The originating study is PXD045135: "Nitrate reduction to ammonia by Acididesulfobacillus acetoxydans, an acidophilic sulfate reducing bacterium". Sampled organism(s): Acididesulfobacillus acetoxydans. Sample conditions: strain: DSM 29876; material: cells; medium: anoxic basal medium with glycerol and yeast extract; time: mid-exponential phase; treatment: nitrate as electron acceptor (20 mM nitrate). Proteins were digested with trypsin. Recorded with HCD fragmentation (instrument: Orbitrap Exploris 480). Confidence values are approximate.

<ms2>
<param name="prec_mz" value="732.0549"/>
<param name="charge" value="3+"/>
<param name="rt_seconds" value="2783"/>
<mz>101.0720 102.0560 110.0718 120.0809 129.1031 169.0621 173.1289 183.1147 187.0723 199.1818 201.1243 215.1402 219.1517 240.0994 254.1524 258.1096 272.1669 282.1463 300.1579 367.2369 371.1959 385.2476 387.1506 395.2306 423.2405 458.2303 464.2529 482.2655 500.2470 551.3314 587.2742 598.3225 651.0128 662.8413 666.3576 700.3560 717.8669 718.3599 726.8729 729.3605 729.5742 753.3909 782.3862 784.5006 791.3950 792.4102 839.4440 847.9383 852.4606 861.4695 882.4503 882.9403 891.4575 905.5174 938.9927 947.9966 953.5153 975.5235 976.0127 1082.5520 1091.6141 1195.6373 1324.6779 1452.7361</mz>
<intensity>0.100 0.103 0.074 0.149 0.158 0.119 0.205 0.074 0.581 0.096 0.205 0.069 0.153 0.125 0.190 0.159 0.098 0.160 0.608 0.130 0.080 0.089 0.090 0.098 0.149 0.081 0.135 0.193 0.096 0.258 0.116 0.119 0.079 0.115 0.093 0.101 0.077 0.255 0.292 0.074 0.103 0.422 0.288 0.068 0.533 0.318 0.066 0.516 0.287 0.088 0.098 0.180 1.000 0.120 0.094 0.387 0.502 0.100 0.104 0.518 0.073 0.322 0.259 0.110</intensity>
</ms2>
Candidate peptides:
1. EGLLSLEQELETVSDKFTR	almost certain, 99%
Matched intensity: 79%
Cleavages seen: 15 of 18
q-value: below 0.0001
Taxon: Acididesulfobacillus acetoxydans
Precursor neutral mass: 2193.143 Da
Residues the ladder does not order: E1-G2, F17-R19
Fragment matches: [(891.4575, "y15 2+"), (300.1579, "b3"), (187.0723, "b2"), (791.3950, "y13 2+"), (1082.5520, "y9"), (847.9383, "y14 2+"), (953.5153, "y8"), (753.3909, "y6"), (947.9966, "y16 2+"), (1195.6373, "y10"), (726.8729, "y12 2+"), (782.3862, "y13-H2O 2+"), (852.4606, "y7"), (1324.6779, "y11"), (551.3314, "y4"), (718.3599, "y12-NH3 2+"), (173.1289, "LS-CO internal"), (201.1243, "LS internal"), (482.2655, "b5-H2O"), (882.9403, "y15-NH3 2+"), (282.1463, "b3-H2O"), (258.1096, "EQ internal"), (120.0809, "imm. F"), (423.2405, "y3"), (240.0994, "EQ-H2O internal"), (169.0621, "b2-H2O"), (598.3225, "y10 2+"), (662.8413, "y11 2+"), (1452.7361, "y12"), (102.0560, "a1"), (101.0720, "imm. Q"), (395.2306, "b4-H2O"), (882.4503, "y15-H2O 2+"), (938.9927, "y16-H2O 2+"), (666.3576, "y5"), (387.1506, "EQE internal"), (458.2303, "SLEQ internal"), (371.1959, "LEQ internal"), (717.8669, "y12-H2O 2+"), (183.1147, "LS-H2O internal")]